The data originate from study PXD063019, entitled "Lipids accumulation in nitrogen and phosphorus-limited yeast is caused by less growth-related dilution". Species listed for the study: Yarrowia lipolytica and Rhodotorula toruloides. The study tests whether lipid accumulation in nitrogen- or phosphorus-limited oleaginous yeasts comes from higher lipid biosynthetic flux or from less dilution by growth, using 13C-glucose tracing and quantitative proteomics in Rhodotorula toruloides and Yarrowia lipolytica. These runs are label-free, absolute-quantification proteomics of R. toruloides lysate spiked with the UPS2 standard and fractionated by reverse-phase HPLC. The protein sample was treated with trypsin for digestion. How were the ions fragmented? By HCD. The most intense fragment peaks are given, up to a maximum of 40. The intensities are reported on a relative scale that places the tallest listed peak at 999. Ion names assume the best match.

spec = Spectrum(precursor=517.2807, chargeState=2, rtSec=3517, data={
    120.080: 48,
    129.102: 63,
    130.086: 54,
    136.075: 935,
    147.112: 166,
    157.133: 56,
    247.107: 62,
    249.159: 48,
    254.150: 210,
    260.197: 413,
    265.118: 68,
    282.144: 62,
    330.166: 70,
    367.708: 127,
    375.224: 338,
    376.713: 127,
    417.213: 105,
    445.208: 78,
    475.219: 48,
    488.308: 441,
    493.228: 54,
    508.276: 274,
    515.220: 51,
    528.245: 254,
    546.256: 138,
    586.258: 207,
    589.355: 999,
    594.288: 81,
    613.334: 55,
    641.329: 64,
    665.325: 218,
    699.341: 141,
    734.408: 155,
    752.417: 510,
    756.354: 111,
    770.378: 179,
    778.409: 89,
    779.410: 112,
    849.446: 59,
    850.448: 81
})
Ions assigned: 147.11 y1 +K | 260.20 y2 +L | 375.22 y3 +D | 488.31 y4 +I | 589.36 y5 +T | 752.42 y6 +Y | 376.71 y6(2+) | 282.14 b3 +(-18.01)-EGI | 445.21 b4 +Y | 546.26 b5 +T | 129.10 y1-H2O | 130.09 y1-NH3 | 734.41 y6-H2O | 367.71 y6-H2O(2+) | 528.25 b5-H2O | 641.33 b6-H2O | 756.35 b7-H2O | 254.15 a3 | 417.21 a4 | 508.28 p-H2O(2+) | 247.11 internal YT-H2O | 265.12 internal YT | 330.17 internal TID | 493.23 internal YTID | 136.08 immonium Y
Possible identities:
1. (-18.01)-EGIYTIDLK	75%
Observed mass: 1032.547 Da